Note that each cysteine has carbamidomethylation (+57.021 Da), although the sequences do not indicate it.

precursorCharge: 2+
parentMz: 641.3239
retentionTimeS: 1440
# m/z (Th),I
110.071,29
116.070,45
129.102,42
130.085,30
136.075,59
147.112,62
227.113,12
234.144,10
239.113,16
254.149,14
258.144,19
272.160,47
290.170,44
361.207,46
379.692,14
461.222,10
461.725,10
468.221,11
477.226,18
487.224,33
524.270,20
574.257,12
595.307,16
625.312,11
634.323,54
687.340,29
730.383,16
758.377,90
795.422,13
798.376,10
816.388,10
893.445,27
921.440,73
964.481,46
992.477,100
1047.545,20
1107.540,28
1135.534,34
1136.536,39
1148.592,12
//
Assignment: SRQDSIAYAE(+14.02)K
ID confidence: 90%
Next best: nothing close
Modifications: methylation on E10
Monoisotopic mass: 1280.6361 Da
Bond coverage: 7 of 10
Precursor neutral mass: 1280.633 Da
Residues whose order the peaks leave open: S1-D4
Labelled peaks: {"129.102": "y1-H2O", "130.085": "y1-NH3", "136.075": "imm. Y", "147.112": "y1", "227.113": "b2-NH3", "272.160": "y2-H2O", "290.170": "y2", "361.207": "y3", "379.692": "b7^2", "461.222": "b8^2", "461.725": "b8^2+i", "487.224": "b4", "524.270": "y4", "574.257": "b5", "595.307": "y5", "687.340": "b6", "730.383": "a7", "758.377": "b7", "795.422": "y7", "893.445": "a8", "921.440": "b8", "964.481": "a9", "992.477": "b9", "1107.540": "a10", "1135.534": "b10", "1136.536": "b10+i"}

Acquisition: Taxon: Prevotella intermedia ATCC 25611 = DSM 20706. Conditions of this sample: strain: ATCC 25611; medium: brain-heart infusion and tryptic soy broth with hemin, vitamin K and cysteine; time: 24 h growth. Proteins were digested with trypsin. Setup: Orbitrap Fusion Lumos, HCD.